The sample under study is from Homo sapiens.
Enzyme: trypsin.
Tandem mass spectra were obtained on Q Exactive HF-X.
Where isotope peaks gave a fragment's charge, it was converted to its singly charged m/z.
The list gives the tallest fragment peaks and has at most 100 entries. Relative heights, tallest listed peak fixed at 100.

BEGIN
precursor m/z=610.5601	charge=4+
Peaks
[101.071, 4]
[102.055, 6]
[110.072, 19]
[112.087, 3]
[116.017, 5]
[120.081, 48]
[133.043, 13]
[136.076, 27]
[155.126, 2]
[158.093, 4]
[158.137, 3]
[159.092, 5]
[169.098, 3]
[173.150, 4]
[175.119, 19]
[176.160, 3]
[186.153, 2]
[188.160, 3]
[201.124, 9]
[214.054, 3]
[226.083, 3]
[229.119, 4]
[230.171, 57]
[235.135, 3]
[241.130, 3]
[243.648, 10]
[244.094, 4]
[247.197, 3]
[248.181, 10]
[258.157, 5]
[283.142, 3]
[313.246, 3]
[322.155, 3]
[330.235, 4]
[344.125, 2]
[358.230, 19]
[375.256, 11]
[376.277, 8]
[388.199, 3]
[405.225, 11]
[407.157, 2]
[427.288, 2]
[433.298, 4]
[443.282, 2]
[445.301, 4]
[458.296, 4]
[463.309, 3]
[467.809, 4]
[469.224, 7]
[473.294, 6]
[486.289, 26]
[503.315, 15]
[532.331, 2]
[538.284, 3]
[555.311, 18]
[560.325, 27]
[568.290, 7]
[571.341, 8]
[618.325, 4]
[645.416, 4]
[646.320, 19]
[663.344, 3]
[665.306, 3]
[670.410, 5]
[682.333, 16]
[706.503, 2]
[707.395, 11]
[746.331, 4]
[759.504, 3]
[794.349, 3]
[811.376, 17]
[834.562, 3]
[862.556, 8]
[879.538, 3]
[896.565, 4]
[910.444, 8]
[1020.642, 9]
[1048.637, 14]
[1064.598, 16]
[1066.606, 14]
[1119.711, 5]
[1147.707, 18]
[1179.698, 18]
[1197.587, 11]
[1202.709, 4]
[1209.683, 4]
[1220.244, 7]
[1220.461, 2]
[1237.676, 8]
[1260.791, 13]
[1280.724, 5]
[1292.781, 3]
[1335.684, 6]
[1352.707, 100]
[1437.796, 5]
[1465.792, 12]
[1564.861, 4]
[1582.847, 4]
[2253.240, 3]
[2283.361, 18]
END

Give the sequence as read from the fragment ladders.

The precursor appears at m/z 610.5601 with charge 4+; its neutral mass is 2438.211 Da.

The y series goes from the C-terminus, and its starting value is water plus a proton (19.018):
y1 175.119: +156.101 = R
y2 322.155: +147.036 = M(+15.99)
y3 469.224: +147.069 = F
y5 746.331: +277.107 = a gap that could be N + Y
Gap from the last y ion to MH+: 1692.89 = a gap of unknown composition

b ladder from the N-terminus, baseline proton = 1.007:
b1 358.230: +357.223 = Q with the terminal +229.16
b2 486.289: +128.059 = Q
b3 646.320: +160.031 = C(+57.02)
b? 1237.676: +591.356 = a gap of unknown composition
b? 1352.707: +115.031 = D
b? 1465.792: +113.085 = L/I
b? 1564.861: +99.069 = V

Given the precursor mass, the b ion at 1564.861 and the y ion at 746.331 break bonds that are 129.03 apart: E

Putting the steps together: (+229.16)-QQC(+57.02)(591.356 Da)DLVE(277.107 Da)FM(+15.99)R. This is not a full sequence. L stands for leucine or isoleucine, which have the same mass.

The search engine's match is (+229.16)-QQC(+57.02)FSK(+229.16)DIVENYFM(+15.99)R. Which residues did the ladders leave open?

FSK(+229.16) accounts for the 591.356 gap (calc. 591.358).
NY accounts for the 277.107 gap (calc. 277.106).
The whole peptide comes to 2438.213 Da, against 2438.211 measured.

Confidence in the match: confident
Peak identities:
175.12: y1
322.16: y2
469.22: y3
746.33: y5
358.23: b1
486.29: b2
646.32: b3
1237.68: b6
1352.71: b7
1465.79: b8
1564.86: b9
158.09: y1-NH3
258.16: y2-CH4SO
405.23: y3-CH4SO
568.29: y4-CH4SO
682.33: y5-CH4SO
811.38: y6-CH4SO
910.44: y7-CH4SO
1582.85: y11-CH4SO
1335.68: b7-NH3
330.24: a1
458.30: a2
618.33: a3
1209.68: a6
1437.80: a8
407.16: internal-ENY
560.33: internal-SK(+229.16)D
707.40: internal-FSK(+229.16)D
101.07: immonium Q
102.06: immonium E
112.09: immonium R-NH3
120.08: immonium F
133.04: immonium C(cam)
136.08: immonium Y
230.17: intact tag